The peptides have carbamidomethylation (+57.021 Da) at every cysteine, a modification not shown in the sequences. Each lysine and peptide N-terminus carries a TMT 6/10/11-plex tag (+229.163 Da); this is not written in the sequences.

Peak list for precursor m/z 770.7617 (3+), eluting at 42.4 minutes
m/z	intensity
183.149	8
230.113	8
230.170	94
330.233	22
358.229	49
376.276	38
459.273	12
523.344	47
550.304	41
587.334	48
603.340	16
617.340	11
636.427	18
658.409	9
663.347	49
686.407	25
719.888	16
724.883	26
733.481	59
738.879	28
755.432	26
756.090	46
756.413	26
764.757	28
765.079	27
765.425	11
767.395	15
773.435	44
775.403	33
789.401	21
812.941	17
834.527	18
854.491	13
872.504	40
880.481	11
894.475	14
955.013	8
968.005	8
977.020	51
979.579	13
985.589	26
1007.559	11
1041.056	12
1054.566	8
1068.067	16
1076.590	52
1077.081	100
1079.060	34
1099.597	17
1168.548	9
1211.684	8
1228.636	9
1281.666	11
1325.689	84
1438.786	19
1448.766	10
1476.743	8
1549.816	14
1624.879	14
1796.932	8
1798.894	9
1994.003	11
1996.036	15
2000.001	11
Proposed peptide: QTQVSVLPEGGETPLFK with a sodium ion in place of a proton (+21.982 Da) (unlocalised)
Confidence: 0.90
Lower-ranked matches: nothing close
Observed mass: 2309.263 Da
Fragment ions:
230.113	int(TQ)
230.170	tag ion
330.233	a1
358.229	b1
376.276	y1
459.273	b2
523.344	y2
550.304	y8 2+
587.334	b3
636.427	y3
658.409	a4
663.347	y10 2+
686.407	b4
719.888	y11 2+
733.481	y4
755.432	b5-H2O
756.413	b5-NH3
764.757	precursor-H2O 3+
765.079	precursor-NH3 3+
773.435	b5
812.941	y13 2+
834.527	y5
854.491	b6-H2O
872.504	b6
977.020	y16 2+
985.589	b7
1099.597	y8
1211.684	b9
1228.636	y9
1325.689	y10
1438.786	y11
1476.743	b12
1624.879	y13

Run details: Organism(s): Homo sapiens. Conditions of this sample: material: vitreous humor. The peptides result from digestion with trypsin. Note that the data were acquired on Orbitrap Exploris 480 with HCD fragmentation.